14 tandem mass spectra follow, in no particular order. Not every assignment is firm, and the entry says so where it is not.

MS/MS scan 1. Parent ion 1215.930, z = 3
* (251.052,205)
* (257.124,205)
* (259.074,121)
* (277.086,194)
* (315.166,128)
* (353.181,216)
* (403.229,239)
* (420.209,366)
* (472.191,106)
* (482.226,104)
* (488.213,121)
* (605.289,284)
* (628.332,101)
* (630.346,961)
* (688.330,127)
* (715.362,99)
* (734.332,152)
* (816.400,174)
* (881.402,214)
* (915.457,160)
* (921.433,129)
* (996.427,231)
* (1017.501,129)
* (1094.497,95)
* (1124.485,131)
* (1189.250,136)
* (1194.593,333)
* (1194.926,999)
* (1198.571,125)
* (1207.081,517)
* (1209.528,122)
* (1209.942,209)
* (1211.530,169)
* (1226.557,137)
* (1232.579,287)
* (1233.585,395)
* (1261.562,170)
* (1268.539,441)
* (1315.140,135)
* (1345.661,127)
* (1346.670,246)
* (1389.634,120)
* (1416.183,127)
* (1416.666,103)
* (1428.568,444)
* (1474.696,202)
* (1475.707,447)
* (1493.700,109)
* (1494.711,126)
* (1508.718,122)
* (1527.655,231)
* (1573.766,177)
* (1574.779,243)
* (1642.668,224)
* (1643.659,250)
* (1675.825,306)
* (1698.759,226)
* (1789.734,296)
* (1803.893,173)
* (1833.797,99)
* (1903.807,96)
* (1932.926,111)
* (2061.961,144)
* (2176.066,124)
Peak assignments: y6 (630.346), y4 (420.209), y11 (1261.562), b23++ (1315.140), y9 (1017.501), y3-H2O (315.166), b26++ (1508.718), y12 (1389.634), y15 (1833.797)
Candidate peptides:
#1 EMISSLGVSK(cam)AVLNNVIFC(cam)HQEDSNWPLSEGK [less likely]
#2 EM(cam)ISSLGVSKAVLNNVIFC(cam)HQEDSNWPLSEGK [less likely]
The peaks do not settle the modification site.

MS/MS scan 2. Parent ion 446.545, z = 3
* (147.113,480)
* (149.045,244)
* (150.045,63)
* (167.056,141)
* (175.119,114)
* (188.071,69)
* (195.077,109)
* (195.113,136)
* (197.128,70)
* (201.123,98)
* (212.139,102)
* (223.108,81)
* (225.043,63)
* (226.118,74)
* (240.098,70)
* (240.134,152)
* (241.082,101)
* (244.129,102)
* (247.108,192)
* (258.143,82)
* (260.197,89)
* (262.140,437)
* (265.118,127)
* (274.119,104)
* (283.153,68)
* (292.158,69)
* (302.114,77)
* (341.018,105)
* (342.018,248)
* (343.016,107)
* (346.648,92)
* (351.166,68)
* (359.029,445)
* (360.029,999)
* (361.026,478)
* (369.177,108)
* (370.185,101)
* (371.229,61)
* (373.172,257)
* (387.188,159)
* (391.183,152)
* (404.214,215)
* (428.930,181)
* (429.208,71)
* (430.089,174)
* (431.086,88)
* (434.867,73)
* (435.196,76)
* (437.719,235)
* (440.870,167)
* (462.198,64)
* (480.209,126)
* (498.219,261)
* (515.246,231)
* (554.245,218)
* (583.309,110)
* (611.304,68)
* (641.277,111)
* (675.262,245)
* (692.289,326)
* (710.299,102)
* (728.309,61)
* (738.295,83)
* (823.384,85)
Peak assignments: y1 (147.113), y2 (262.140), y6-H2O (692.289), b4-NH3 (498.219), y3-H2O (373.172), b4 (515.246), y4 (554.245), precursor-NH3+++ (440.870), b3 (387.188), y3 (391.183), b2-H2O (240.134), y5 (641.277), b3-H2O (369.177), y2-H2O (244.129), y6 (710.299), y6-H2O++ (346.648), y7 (823.384), b2 (258.143), b5-NH3 (611.304)
Candidate peptides:
#1 KEEQLS(-h2o)SYEDK [highly likely]
PTMs: dehydration on S6
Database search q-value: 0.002
Residues whose order the peaks leave open: K1-E2

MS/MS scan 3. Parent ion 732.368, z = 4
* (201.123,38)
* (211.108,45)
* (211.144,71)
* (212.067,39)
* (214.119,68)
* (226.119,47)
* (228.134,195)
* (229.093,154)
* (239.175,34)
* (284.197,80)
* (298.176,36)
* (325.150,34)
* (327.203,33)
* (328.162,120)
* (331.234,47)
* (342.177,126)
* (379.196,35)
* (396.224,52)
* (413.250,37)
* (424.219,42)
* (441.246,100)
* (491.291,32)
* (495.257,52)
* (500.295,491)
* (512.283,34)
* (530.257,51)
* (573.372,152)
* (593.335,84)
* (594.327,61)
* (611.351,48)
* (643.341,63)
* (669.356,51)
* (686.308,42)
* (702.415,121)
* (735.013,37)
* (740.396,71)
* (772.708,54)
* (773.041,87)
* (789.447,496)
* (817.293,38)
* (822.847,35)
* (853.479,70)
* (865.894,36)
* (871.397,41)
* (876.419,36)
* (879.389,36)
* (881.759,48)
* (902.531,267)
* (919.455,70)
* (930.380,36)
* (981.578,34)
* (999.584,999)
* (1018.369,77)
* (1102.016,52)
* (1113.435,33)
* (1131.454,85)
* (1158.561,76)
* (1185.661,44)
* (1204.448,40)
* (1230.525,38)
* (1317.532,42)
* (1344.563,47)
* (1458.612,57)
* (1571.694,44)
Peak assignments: y9 (999.584), y7 (789.447), y9++ (500.295), y8 (902.531), internal LN (228.134), internal NN (229.093), y5 (573.372), internal LNN (342.177), y6 (702.415), internal NNV (328.162), internal VLNN (441.246), y19+++ 13C (773.041), y10++ (593.335), b3 (284.197), y19++ (1158.561), internal PL (211.144), y23+++ (919.455), internal NV (214.119), b6-NH3 (594.327), y19+++ (772.708), b5-NH3 (495.257), y18++ (1102.016), internal PLSEGK(cam) (669.356), y22+++ (881.759), b6 (611.351), y3 (331.234), y10 (1185.661), b15++ (871.397), internal LS (201.123), y18+++ (735.013), internal PLS (298.176), y9-H2O (981.578), b5 (512.283), internal VLN (327.203), y9-H2O++ (491.291)
Candidate peptides:
#1 AVLNNVIFC(cam)HQEDSNWPLSEGK(cam)ALK [more likely than not]

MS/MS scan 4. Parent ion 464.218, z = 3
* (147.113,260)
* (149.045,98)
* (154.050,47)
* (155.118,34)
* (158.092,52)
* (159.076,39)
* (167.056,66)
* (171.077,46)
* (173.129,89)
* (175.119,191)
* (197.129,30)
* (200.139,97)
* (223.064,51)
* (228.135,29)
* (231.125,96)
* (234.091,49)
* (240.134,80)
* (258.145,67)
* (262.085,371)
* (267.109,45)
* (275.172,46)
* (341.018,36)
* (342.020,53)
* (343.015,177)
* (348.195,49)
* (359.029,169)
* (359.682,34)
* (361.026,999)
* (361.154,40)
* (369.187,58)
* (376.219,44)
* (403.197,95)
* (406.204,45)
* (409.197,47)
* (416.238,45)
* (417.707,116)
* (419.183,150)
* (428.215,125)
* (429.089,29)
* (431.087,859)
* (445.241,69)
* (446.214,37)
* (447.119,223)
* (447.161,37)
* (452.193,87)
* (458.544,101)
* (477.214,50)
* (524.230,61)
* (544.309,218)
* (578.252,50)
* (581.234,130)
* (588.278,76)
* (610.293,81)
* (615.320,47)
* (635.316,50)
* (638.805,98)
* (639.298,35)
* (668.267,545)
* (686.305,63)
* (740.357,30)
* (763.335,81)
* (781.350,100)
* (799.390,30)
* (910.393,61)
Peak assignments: y5 (668.267), y1 (175.119), y4 (581.234), precursor-NH3+++ (458.544), y6 (781.350), y10++ (638.805), y3 (452.193), b5 (610.293), y6-H2O (763.335), y9++ (588.278), y7 (910.393), y8++ (524.230), y1-NH3 (158.092)
Candidate peptides:
#1 NTKHEISEM(diox)NR [highly likely]
PTMs: dioxidation on M9
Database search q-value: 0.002
Residues whose order the peaks leave open: M9-N10

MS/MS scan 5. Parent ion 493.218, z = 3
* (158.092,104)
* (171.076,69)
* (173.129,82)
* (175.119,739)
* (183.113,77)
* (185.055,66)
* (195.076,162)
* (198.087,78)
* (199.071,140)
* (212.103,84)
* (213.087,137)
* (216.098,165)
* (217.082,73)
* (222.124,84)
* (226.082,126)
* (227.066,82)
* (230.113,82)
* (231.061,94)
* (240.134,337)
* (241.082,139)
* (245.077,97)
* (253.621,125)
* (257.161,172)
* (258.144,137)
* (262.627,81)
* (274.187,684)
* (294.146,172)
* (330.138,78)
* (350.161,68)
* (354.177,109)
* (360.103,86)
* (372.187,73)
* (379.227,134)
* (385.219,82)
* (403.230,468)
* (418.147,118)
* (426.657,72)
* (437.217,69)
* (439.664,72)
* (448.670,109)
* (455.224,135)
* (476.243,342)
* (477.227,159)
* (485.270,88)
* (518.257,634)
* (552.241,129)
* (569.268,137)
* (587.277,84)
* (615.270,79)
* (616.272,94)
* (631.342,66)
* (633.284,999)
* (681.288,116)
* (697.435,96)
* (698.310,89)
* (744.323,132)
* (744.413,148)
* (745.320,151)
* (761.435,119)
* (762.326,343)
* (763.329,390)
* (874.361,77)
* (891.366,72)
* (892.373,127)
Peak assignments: y5 (633.284), y1 (175.119), y2 (274.187), y4 (518.257), y3 (403.230), y6 (762.326), b2-H2O (240.134), y2-NH3 (257.161), b5++ (294.146), internal NT (216.098), b5-H2O (569.268), b2 (258.144), b4-H2O (455.224), b3-H2O (354.177), y1-NH3 (158.092), internal ED (245.077), internal DD (231.061), b6-H2O (698.310), internal EDD (360.103), b5 (587.277), internal ED-H2O (227.066), y3-H2O (385.219), y5-H2O (615.270), internal NTN (330.138), internal NT-H2O (198.087), internal ED-CO (217.082), b3 (372.187), y7 (891.366)
Candidate peptides:
#1 Q(deam)KNTNEEDDEVR [highly likely]
#2 QKN(deam)TNEEDDEVR [less likely]
#3 QKNTN(deam)EEDDEVR [less likely]
The peaks do not settle the modification site.
PTMs: deamidation on Q1
Residues whose order the peaks leave open: Q1-K2, T4-N5

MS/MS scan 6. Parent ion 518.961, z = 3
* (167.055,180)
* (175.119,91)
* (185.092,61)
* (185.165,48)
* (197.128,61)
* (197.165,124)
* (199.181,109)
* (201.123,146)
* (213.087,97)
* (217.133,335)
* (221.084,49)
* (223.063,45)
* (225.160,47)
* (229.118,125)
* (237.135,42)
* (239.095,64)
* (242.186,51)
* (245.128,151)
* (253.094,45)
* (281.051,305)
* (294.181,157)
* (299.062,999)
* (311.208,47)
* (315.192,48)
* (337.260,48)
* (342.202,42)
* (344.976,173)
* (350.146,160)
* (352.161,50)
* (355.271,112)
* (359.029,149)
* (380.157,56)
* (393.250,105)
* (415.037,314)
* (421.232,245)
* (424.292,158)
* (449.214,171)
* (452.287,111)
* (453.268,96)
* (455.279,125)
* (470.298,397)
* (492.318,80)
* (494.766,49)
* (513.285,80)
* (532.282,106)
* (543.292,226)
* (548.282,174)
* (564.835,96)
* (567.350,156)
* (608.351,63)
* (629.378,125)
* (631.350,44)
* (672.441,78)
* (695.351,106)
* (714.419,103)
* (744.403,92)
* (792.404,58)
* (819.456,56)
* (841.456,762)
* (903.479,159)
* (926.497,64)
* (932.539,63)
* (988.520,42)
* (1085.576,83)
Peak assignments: y7 (841.456), b4 (470.298), y7++ (421.232), y9++ (543.292), internal PDHVV (548.282), internal PDHV (449.214), internal PDH (350.146), y2 (294.181), b5 (567.350), y5 (629.378), b3 (355.271), b4-H2O (452.287), b9++ (532.282), internal PDHVVF (695.351), y3 (393.250), b6 (714.419), b4-NH3 (453.268), y6 (744.403), y9 (1085.576), y4 (492.318), precursor-NH3+++ (513.285), b8 (926.497), y3++ (197.128), b2 (242.186), internal DHV (352.161), y8++ (494.766), b3-H2O (337.260), y5++ (315.192), b2-NH3 (225.160), b11++ (631.350), internal LLD (342.202), y8 (988.520)
Candidate peptides:
#1 KLLDPFPDHVVFK [almost certain]
PTMs: none
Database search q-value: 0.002
Residues whose order the peaks leave open: K1-L2, F12-K13

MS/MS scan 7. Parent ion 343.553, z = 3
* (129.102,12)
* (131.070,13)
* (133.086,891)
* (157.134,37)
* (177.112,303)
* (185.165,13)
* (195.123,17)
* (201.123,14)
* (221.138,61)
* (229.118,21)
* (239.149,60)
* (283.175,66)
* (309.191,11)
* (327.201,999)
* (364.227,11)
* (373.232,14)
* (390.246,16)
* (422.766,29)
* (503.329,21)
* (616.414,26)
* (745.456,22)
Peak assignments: a2 (157.134), y7++ (422.766), y5 (616.414), y6 (745.456), y4 (503.329), y3 (390.246), y6++ (373.232), y6-H2O++ (364.227)
Candidate peptides:
#1 ALVEIIKSR [highly likely]
PTMs: none
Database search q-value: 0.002
Residues whose order the peaks leave open: A1-L2, K7-R9

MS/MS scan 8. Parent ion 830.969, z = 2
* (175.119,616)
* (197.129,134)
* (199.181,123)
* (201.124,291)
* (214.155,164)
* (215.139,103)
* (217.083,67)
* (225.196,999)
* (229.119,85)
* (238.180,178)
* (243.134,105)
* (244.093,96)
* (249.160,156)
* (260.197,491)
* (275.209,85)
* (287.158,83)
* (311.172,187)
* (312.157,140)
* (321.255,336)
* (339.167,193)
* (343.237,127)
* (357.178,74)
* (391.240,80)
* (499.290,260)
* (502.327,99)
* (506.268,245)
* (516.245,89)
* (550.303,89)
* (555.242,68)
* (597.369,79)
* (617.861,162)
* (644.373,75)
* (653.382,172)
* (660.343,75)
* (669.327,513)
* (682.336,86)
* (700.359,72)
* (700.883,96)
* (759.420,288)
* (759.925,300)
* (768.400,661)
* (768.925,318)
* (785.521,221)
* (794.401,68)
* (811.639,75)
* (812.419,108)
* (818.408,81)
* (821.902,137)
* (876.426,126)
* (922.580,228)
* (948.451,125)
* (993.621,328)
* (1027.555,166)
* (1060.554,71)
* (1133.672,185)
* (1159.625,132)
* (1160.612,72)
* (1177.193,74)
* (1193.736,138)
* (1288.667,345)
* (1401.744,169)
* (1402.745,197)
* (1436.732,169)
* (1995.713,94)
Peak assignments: y2 (260.197), b12 (1288.667), y9 (993.621), y8 (922.580), y7 (785.521), b13 13C (1402.745), b3-H2O (339.167), b13 (1401.744), internal IE(-h2o)S (312.157), y11 (1193.736), b11 (1159.625), b8 (876.426), y4 (502.327), b2 (244.093), y11++ (597.369), y12-NH3++ (644.373), b3 (357.178), b10 (1060.554), b5 (555.242)
Candidate peptides:
#1 ENIE(-h2o)SLAHALVEIIK [highly likely]
PTMs: dehydration on E4
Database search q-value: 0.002
Residues whose order the peaks leave open: E1-N2, A9-L10, I14-K15

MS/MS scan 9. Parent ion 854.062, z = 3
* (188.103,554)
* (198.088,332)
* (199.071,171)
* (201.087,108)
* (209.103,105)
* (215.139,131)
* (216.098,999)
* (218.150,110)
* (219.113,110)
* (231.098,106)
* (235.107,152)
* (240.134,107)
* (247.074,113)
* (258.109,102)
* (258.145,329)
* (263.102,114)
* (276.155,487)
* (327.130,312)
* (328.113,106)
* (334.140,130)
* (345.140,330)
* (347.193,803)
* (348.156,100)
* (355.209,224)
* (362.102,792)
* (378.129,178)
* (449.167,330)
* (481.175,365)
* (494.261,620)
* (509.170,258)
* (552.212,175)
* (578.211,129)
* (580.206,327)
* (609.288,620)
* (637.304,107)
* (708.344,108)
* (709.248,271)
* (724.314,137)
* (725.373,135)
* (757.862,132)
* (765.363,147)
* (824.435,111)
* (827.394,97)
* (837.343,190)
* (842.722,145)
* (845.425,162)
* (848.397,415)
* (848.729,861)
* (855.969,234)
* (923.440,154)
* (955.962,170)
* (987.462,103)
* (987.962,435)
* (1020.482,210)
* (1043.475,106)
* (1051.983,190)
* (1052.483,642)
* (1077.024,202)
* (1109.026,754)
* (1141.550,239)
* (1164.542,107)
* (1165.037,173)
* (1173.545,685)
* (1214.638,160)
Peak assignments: b2 (216.098), a2 (188.103), b2-H2O (198.088), b3 (345.140), b3-H2O (327.130), y3 (355.209), y16++ (1051.983), y18-NH3++ 13C (1165.037), b2-NH3 (199.071), y6 (725.373), y7 (824.435), y2 (218.150), y6-NH3 (708.344), y18-NH3++ (1164.542), y16-NH3++ (1043.475), b3-NH3 (328.113), y15++ (987.462)
Candidate peptides:
#1 NTELEEW(diox)LRQEM(ox)EVQNQHAK [less likely]

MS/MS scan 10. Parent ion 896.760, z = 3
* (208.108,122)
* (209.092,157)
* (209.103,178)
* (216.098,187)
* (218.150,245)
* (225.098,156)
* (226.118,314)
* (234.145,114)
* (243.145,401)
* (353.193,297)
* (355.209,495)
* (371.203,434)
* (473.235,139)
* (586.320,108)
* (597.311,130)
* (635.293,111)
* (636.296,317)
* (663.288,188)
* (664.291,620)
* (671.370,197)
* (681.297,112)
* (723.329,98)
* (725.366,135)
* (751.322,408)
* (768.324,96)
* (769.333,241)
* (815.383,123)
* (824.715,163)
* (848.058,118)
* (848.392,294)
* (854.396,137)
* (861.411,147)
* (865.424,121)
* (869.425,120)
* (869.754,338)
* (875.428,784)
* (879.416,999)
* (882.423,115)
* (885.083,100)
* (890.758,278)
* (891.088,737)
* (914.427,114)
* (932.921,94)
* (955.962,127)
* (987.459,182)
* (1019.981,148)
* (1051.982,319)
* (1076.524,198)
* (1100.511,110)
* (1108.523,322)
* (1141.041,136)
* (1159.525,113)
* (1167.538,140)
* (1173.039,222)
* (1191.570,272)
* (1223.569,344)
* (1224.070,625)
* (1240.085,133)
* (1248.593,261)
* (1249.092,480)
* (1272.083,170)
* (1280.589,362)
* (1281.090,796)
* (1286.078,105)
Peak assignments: y20++ 13C (1281.090), precursor-CH4SO+++ (875.428), precursor-NH3+++ (891.088), y19++ 13C (1224.070), y3 (355.209), y20-CH4SO++ 13C (1249.092), b2 (243.145), y20++ (1280.589), y19++ (1223.569), y17++ (1108.523), y16++ (1051.982), b2-NH3 (226.118), precursor-H2O+++ (890.758), y19-CH4SO++ (1191.570), y20-CH4SO++ (1248.593), y2 (218.150), y18++ (1173.039), y17-CH4SO++ (1076.524), y15++ (987.459), y20-NH3++ (1272.083), y16-CH4SO++ (1019.981), b18++ (1167.538), b4 (473.235), y18-CH4SO++ (1141.041), y6 (725.366), y5 (597.311), y14-NH3++ (914.427), y9 (1100.511), b5 (586.320), b14++ (932.921)
Candidate peptides:
#1 KNTELEEW(diox)LRQEM(ox)EVQNQHAK [more likely than not]

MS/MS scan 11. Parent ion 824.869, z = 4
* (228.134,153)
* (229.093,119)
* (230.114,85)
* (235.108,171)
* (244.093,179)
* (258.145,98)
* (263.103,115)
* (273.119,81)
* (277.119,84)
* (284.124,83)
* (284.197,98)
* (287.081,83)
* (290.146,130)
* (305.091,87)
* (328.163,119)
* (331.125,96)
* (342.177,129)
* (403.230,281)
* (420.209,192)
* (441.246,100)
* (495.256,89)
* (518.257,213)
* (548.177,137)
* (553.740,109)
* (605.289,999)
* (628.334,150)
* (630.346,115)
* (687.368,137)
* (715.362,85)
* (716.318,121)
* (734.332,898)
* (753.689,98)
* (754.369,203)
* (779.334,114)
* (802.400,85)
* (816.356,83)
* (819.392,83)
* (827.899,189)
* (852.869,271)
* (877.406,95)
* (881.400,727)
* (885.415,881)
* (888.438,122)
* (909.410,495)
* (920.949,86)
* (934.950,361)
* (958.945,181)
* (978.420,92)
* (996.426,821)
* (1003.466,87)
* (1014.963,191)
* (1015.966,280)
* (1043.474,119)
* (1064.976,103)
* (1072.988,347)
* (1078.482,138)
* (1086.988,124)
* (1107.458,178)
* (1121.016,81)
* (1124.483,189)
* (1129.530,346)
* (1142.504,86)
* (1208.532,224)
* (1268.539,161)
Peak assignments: y5 (605.289), y6 (734.332), b14++ (885.415), y8 (996.426), y7 (881.400), b15++ (934.950), y3 (403.230), b20++ (1208.532), y4 (518.257), b12++ (754.369), b16++ (1014.963), b13++ (827.899), y9 (1124.483), internal QD (244.093), y9-NH3 (1107.458), internal FD-CO (235.108), y11 (1268.539), b5 (628.334), b18-NH3++ (1078.482), a6 (687.368), y2 (290.146), b18++ (1086.988), y6-H2O (716.318), b17++ (1043.474), internal FD (263.103), y9-H2O++ (553.740), b2 (258.145), internal SQD (331.125), y8-H2O (978.420), internal C(cam)GS (305.091), b19-NH3++ (1142.504), b7 (802.400), b6 (715.362), internal FE (277.119), internal C(cam)GS-H2O (287.081), b13-NH3++ (819.392), y2-NH3 (273.119)
Candidate peptides:
#1 KEEQLSSYEDK(cam)LFDVC(cam)GSQDFESDLDR [about even]
#2 KEEQLSSYE(cam)DKLFDVC(cam)GSQDFESDLDR [less likely]
#3 KEEQLSSYED(cam)KLFDVC(cam)GSQDFESDLDR [less likely]
The peaks do not settle the modification site.

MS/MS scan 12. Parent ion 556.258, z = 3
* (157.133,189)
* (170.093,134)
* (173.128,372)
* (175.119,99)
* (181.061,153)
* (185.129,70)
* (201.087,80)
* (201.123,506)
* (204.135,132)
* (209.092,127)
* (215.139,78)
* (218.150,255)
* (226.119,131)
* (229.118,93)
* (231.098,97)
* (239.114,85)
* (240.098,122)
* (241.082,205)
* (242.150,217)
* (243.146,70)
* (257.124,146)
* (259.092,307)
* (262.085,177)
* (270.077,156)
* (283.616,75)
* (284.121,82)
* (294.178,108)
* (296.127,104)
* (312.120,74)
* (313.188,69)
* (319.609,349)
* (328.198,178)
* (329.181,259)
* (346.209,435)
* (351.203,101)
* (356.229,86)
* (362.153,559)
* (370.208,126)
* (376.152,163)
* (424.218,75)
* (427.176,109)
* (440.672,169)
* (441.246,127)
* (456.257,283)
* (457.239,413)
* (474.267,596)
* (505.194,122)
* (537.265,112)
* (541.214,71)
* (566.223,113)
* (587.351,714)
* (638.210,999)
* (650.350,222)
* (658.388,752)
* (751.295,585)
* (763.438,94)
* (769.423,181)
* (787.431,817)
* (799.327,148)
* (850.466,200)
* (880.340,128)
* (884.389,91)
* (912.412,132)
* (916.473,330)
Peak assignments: b5 (638.210), y7 (787.431), y6 (658.388), y5 (587.351), y4 (474.267), b6 (751.295), y2-NH3 (201.123), y3 (346.209), y4-NH3 (457.239), b5++ (319.609), y8 (916.473), internal EE (259.092), y4-H2O (456.257), y3-NH3 (329.181), y2 (218.150), internal LQ (242.150), internal EE-H2O (241.082), internal AL-CO (157.133), y7-H2O (769.423), y3-H2O (328.198), b7++ (440.672), b6++ (376.152), internal QQ (257.124), b2-NH3 (226.119), b7 (880.340), internal ALQQ (441.246), internal LQQ (370.208), b8++ (505.194), y5++ (294.178), internal EE-CO (231.098), b3 (356.229), internal EA (201.087), b2 (243.146), internal AL (185.129), internal ALQ (313.188)
Candidate peptides:
#1 NKLNDLEEALQQAK plus an iron(III) ion in place of three protons (+52.911 Da), site not determined [highly likely]

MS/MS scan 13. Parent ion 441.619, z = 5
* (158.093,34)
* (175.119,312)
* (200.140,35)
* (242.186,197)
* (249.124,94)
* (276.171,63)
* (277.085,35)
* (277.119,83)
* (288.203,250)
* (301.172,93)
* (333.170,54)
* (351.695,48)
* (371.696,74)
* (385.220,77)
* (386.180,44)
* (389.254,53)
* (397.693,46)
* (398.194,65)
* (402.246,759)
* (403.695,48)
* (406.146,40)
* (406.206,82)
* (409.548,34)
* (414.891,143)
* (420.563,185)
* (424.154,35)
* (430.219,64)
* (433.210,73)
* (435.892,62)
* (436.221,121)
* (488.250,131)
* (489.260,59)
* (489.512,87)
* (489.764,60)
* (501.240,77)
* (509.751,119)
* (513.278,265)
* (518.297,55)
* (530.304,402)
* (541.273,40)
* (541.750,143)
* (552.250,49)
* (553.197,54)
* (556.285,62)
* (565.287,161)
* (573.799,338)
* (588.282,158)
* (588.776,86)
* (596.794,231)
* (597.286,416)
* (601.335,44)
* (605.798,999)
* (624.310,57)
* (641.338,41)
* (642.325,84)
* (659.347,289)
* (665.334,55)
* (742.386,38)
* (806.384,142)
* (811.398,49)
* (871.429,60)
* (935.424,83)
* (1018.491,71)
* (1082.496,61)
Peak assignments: y9++ (605.798), y3 (402.246), y9-NH3++ (597.286), y4 (530.304), y9-CH4SO++ (573.799), y1 (175.119), y5 (659.347), y4-NH3 (513.278), y2 (288.203), y9-H2O++ (596.794), internal IK (242.186), y8++ (541.750), y6 (806.384), y8-CH4SO++ (509.751), internal FE-CO (249.124), y5-NH3 (642.325), internal FE (277.119), y7 (935.424), y3-NH3 (385.220), y6-CH4SO++ (371.696), y8-CH4SO (1018.491), internal KF (276.171), y8 (1082.496), y7-CH4SO (871.429), internal IKFE (518.297), internal FEM(ox)E (553.197), internal IKF (389.254), internal KFEM(ox) (552.250), y6++ (403.695), y5-H2O (641.338), internal FEM(ox)-H2O (406.146), y6-CH4SO (742.386), internal FEM(ox) (424.154), internal EM(ox) (277.085), y1-NH3 (158.093)
Candidate peptides:
#1 MTLDDFRIKFEM(ox)EQNLR via the M+2 peak [almost certain]
PTMs: oxidation on M12
Residues whose order the peaks leave open: M1-I8

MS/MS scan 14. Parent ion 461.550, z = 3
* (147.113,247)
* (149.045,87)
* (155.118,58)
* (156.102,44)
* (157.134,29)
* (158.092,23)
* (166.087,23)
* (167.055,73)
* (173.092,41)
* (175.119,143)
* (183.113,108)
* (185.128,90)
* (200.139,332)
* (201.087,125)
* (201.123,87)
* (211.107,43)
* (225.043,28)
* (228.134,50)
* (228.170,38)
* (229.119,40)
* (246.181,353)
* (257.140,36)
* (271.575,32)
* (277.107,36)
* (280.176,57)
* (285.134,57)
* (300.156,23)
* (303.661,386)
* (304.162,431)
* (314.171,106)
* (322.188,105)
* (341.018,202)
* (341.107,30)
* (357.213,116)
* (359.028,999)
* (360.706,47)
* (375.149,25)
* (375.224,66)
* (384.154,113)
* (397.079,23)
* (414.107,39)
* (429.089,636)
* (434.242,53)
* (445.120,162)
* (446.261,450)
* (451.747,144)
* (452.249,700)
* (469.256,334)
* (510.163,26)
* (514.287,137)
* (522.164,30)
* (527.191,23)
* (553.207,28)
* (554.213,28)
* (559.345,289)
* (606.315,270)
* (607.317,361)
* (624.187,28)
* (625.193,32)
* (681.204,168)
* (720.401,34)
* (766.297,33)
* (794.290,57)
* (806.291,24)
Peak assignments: y4 (446.261), y2 (246.181), a2 (200.139), y5 (559.345), y1 (147.113), y3-H2O (357.213), internal IAE (314.171), y3 (375.224), y5++ (280.176), b2 (228.134), b2-NH3 (211.107), y2-H2O (228.170), b5 (624.187), b7-H2O (806.291), internal AEV (300.156)
Candidate peptides:
#1 NLDLDSIIAEVK plus an iron(III) ion in place of three protons (+52.911 Da), site not determined [highly likely]

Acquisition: Organism(s): Homo sapiens. Crosslinking mass spectrometry of purified recombinant human MRE11-RAD50-NBS1 (MRN) complex bound to DNA in the presence of ATM, to support cryo-EM structural models of DNA end sensing. One crosslinked gel sample was injected twice with two stepped collision energy settings. enzyme=trypsin. Instrument of acquisition: Orbitrap Exploris 480. Fragment peaks have been charge-reduced to 1+ wherever their charge could be determined.